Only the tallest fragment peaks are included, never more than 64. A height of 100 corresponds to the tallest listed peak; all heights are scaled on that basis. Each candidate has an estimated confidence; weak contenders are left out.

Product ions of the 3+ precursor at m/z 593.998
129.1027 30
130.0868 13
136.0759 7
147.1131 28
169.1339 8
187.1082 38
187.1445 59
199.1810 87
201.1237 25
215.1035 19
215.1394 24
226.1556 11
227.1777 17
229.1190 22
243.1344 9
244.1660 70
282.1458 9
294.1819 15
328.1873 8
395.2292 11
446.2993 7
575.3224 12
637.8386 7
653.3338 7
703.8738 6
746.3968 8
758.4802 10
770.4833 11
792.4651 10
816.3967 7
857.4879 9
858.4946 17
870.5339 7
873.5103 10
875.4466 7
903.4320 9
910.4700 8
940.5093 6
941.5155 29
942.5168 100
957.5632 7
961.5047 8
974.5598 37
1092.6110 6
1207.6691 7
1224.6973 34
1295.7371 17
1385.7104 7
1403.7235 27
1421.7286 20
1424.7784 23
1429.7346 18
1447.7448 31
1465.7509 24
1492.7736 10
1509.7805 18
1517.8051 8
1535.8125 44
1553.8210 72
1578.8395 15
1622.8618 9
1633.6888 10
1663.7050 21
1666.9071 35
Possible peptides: none found

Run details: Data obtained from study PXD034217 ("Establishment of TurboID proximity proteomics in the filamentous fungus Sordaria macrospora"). Sample from Sordaria macrospora. The sample: material: mycelium; medium: Sordaria Westergaard's medium with 50 nM biotin and 40 mg/L arginine; time: 4 days growth; treatment: biotin boost 10 µM, 30 min; extract: biotin affinity purification (Strep-Tactin). The enzyme used for digestion was trypsin. Mass spectrometer: Q Exactive HF. These are deconvoluted peaks, so an ion of higher charge, the precursor included, can appear at its 1+ m/z.